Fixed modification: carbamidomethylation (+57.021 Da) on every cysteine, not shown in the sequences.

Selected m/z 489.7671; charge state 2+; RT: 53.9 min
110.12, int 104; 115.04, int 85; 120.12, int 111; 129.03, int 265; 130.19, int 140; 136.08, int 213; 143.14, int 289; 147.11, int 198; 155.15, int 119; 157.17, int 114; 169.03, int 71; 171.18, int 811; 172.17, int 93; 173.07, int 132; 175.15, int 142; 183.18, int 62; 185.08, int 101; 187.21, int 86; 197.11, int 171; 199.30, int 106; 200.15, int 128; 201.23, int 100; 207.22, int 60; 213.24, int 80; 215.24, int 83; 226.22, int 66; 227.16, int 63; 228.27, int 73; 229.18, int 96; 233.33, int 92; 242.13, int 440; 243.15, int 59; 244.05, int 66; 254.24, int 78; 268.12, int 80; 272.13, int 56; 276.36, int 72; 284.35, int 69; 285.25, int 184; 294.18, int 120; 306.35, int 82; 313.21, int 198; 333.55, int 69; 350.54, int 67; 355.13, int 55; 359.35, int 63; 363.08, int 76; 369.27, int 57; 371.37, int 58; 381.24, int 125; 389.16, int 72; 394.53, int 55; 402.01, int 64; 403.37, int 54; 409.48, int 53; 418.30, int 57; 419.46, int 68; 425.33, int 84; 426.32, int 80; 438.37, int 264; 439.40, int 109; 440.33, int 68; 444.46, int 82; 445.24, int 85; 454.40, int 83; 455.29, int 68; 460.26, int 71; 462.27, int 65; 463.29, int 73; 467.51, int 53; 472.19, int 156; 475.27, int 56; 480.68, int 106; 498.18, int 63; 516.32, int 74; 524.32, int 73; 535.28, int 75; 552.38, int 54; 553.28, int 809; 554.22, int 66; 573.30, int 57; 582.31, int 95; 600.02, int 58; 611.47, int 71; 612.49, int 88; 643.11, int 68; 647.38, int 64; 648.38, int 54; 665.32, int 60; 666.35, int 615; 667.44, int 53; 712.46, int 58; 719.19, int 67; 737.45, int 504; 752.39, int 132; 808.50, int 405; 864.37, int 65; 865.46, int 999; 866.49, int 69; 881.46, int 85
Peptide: LGAALN[Deamidated]GSFK
Estimated probability: 99%
Backbone bonds with an ion: 9 of 9; Observed mass: 977.520 Da; Stretches of unproven order: none
Fragment annotation: 147.11 y1; 294.18 y2; 381.24 y3; 438.37 y4; 553.28 y5; 666.35 y6; 737.45 y7; 808.50 y8; 865.46 y9; 171.18 b2; 242.13 b3; 313.21 b4; 426.32 b5; 129.03 y1-18; 535.28 y5-18; 524.32 b6-17; 143.14 a2; 285.25 a4; 480.68 precursor-18^2; 120.12 F immonium; 439.40 y4 iso1; 554.22 y5 iso1; 866.49 y9 iso1

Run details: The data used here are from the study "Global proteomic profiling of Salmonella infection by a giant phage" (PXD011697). Species: Salmonella phage SPN3US. Sample details: material: cells; medium: M9CA medium with glucose. Digestion protease: trypsin. Acquisition instrument: Orbitrap Fusion Lumos. Low-resolution MS/MS; allow 0.5 m/z on fragment masses.